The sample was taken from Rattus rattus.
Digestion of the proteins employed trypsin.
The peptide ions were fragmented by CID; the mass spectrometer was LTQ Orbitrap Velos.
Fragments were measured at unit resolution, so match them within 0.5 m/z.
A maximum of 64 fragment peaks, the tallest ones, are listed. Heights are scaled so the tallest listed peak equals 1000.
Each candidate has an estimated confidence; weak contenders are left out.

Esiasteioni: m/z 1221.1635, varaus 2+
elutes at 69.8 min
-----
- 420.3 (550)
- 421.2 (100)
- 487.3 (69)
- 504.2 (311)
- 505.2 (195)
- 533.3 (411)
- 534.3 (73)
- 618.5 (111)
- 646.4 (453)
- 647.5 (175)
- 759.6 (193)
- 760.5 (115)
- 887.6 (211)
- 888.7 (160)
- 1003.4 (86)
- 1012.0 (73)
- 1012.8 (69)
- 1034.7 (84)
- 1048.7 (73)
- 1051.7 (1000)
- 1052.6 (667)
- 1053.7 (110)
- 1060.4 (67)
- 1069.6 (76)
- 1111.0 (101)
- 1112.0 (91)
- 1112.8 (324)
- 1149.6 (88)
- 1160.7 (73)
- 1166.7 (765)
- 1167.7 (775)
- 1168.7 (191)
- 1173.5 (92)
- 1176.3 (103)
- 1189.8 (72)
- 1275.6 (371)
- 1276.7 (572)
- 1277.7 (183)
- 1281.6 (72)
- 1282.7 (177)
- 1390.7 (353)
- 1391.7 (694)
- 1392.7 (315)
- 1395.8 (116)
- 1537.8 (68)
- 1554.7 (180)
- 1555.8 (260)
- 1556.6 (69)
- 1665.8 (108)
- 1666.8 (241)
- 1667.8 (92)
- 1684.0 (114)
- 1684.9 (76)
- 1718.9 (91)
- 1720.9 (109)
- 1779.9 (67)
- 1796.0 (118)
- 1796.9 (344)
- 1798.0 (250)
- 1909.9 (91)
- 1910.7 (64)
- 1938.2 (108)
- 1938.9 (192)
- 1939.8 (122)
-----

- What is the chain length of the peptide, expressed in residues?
  15 residues in total.

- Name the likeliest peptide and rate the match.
  1. [+304.2054]-DLILQC[+57.0215]LDDK[+304.2054]DESIR (prob. 99%)

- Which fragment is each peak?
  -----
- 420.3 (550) b1
- 421.2 (100) b1+i
- 487.3 (69) y4-17
- 504.2 (311) y4
- 505.2 (195) none
- 533.3 (411) b2
- 534.3 (73) b2+i
- 618.5 (111) a3
- 646.4 (453) b3
- 647.5 (175) b3+i
- 759.6 (193) b4
- 760.5 (115) b4+i
- 887.6 (211) b5
- 888.7 (160) none
- 1003.4 (86) none
- 1012.0 (73) y14^2
- 1012.8 (69) none
- 1034.7 (84) none
- 1048.7 (73) none
- 1051.7 (1000) y6
- 1052.6 (667) y6+i
- 1053.7 (110) none
- 1060.4 (67) none
- 1069.6 (76) none
- 1111.0 (101) none
- 1112.0 (91) none
- 1112.8 (324) none
- 1149.6 (88) y7-17
- 1160.7 (73) b7
- 1166.7 (765) y7
- 1167.7 (775) none
- 1168.7 (191) none
- 1173.5 (92) none
- 1176.3 (103) none
- 1189.8 (72) none
- 1275.6 (371) b8
- 1276.7 (572) none
- 1277.7 (183) none
- 1281.6 (72) y8
- 1282.7 (177) none
- 1390.7 (353) b9
- 1391.7 (694) none
- 1392.7 (315) none
- 1395.8 (116) none
- 1537.8 (68) y10-17
- 1554.7 (180) y10
- 1555.8 (260) none
- 1556.6 (69) none
- 1665.8 (108) y11-17
- 1666.8 (241) none
- 1667.8 (92) none
- 1684.0 (114) none
- 1684.9 (76) none
- 1718.9 (91) none
- 1720.9 (109) none
- 1779.9 (67) none
- 1796.0 (118) y12
- 1796.9 (344) none
- 1798.0 (250) none
- 1909.9 (91) none
- 1910.7 (64) none
- 1938.2 (108) b11
- 1938.9 (192) none
- 1939.8 (122) none
-----

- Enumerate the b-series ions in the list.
  b1, b2, b3, b4, b5, b7, b8, b9 and b11.

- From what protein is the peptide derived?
  AP-3 complex subunit delta-1 (Ap3d1, F7F0K5, Rattus norvegicus), residues 343 to 357.

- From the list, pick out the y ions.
  y4, y6, y7, y8, y10, y12 and y14.

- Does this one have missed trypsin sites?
  After K10; 1 in total.